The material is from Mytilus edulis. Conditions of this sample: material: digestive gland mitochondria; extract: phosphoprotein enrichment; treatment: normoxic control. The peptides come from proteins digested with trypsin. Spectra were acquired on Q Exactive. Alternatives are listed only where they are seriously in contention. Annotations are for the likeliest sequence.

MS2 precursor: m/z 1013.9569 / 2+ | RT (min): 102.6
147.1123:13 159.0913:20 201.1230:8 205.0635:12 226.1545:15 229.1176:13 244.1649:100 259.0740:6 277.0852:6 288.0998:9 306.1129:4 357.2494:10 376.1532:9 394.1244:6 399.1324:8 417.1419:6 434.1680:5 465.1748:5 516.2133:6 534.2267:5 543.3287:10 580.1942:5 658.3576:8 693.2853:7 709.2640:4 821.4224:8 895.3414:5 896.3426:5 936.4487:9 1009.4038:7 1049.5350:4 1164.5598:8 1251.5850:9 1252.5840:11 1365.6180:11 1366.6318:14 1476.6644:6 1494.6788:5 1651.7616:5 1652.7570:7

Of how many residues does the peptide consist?
Number of residues: 17.

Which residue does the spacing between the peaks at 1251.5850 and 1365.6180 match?
They sit 114.0330 apart, and that matches asparagine (N) (residue mass 114.0429).

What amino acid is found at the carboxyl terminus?
Lysine (K)

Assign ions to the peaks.
m/z 244.1649: y2
m/z 159.0913: immonium W
m/z 226.1545: y2-H2O
m/z 1366.6318: y11 M+1
m/z 229.1176: b2
m/z 147.1123: y1
m/z 205.0635: internal M[Oxidation]G
m/z 1252.5840: y10 M+1
m/z 1365.6180: y11
m/z 357.2494: y3
m/z 543.3287: y4
m/z 376.1532: b3
m/z 936.4487: y7
m/z 1251.5850: y10
m/z 288.0998: internal M[Oxidation]GT-H2O
m/z 201.1230: a2
m/z 821.4224: y6
m/z 658.3576: y5
m/z 1164.5598: y9
m/z 1652.7570: y14 M+1
m/z 1476.6644: y12-NH3
m/z 394.1244: internal DYD
m/z 259.0740: internal EM[Oxidation]-H2O
m/z 516.2133: b5-H2O
m/z 277.0852: internal EM[Oxidation]
m/z 1651.7616: y14
m/z 434.1680: internal M[Oxidation]GTQ
m/z 534.2267: b5
m/z 465.1748: internal YDW
m/z 306.1129: internal M[Oxidation]GT
m/z 1049.5350: y8

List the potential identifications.
VEM[Oxidation]GTQNSDIDYDWIPK
Conf.: 99%

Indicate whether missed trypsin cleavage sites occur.
The peptide contains none.

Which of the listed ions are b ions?
b2, b3 and b5.

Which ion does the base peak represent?
The ion at m/z 244.1649 is y2, corresponding to the last 2 residues (PK), charge 1+.